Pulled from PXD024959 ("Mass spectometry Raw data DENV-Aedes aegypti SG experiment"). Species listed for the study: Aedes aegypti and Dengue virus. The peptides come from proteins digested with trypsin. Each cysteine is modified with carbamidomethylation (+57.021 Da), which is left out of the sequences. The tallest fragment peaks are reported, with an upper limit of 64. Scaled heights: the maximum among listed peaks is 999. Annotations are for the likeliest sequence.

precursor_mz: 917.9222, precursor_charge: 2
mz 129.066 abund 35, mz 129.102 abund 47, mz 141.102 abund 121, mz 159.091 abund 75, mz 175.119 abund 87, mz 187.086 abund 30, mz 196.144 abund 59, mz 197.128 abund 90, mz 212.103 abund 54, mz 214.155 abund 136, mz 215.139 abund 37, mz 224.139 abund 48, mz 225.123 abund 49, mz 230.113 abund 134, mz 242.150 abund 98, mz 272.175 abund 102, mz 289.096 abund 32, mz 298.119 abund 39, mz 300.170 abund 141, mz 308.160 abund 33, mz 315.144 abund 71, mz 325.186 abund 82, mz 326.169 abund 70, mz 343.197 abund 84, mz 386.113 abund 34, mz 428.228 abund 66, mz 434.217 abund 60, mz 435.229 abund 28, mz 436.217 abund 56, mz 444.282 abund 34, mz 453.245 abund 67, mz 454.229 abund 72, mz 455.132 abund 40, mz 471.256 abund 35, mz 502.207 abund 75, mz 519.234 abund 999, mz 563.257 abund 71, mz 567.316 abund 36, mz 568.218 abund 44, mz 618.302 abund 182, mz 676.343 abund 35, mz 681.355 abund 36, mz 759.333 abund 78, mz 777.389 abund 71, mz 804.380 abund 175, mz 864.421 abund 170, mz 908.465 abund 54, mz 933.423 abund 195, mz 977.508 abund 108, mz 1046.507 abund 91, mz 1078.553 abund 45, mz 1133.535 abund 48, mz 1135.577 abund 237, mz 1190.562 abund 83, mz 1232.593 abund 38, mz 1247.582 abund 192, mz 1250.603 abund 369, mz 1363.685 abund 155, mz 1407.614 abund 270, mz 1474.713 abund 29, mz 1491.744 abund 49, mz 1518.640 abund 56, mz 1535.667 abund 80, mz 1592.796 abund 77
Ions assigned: [(159.091, "imm(W)"), (175.119, "y1"), (197.128, "int. VP"), (272.175, "a2"), (289.096, "int. QC"), (300.170, "b2"), (315.144, "int. WQ"), (428.228, "b3"), (502.207, "y4-17"), (519.234, "y4"), (618.302, "y5"), (759.333, "y13-18^2+"), (804.380, "y6"), (933.423, "y7"), (1046.507, "y8"), (1133.535, "y9"), (1190.562, "y10"), (1247.582, "y11"), (1407.614, "y12"), (1518.640, "y13-17"), (1535.667, "y13")]
Putative peptide: IWQCGGSIEWVPCSR
Certainty: 99%
Other candidates: none found
Modifications: only the fixed ones; Chemical formula: C80H119N23O23S2; Theoretical neutral mass: 1833.8291 Da; Error: +0.4 ppm; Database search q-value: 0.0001; Precursor neutral mass: 1833.830 Da; Stretches of unproven order: I1-W2, P12-S14